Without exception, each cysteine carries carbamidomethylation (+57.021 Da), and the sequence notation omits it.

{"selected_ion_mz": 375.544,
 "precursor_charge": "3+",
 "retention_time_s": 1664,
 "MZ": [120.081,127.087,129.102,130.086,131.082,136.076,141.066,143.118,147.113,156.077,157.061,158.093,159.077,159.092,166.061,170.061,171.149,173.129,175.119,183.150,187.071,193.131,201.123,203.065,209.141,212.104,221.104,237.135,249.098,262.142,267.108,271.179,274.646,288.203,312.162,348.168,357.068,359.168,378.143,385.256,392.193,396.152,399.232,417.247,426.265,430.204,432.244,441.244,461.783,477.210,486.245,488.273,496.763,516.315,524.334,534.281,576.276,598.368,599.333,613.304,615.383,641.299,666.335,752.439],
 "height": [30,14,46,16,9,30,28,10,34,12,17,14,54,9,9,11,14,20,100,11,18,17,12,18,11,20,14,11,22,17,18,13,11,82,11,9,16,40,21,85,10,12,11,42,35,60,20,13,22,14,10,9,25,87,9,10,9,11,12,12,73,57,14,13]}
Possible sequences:
1) RSDAPNVPLR 0.99
Calculated mass: 1123.6098 Da
Share of listed intensity explained: 34%
Cleavages seen: 8 of 9
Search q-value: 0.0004
Source protein: Methionine aminopeptidase 2 (MAP2, A0ABP0DQP1)
Residues: 355-364
Observed mass: 1123.610 Da
Explained peaks: y1 at 175.119, y3 at 385.256, y2 at 288.203, b4 at 430.204, b6 at 641.299, b3 at 359.168, y8-18^2 at 432.244, y3^2 at 193.131, y1-17 at 158.093, y2-17 at 271.179, y8^2 at 441.244, a6 at 613.304, y5 at 598.368

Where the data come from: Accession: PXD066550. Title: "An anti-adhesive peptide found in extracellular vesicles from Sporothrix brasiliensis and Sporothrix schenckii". The sample material stems from Sporothrix sp. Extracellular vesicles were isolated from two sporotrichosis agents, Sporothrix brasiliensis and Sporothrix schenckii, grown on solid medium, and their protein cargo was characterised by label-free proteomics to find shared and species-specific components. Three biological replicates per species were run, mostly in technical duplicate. Protein cleavage by trypsin. Instrument: Orbitrap Exploris 480, HCD.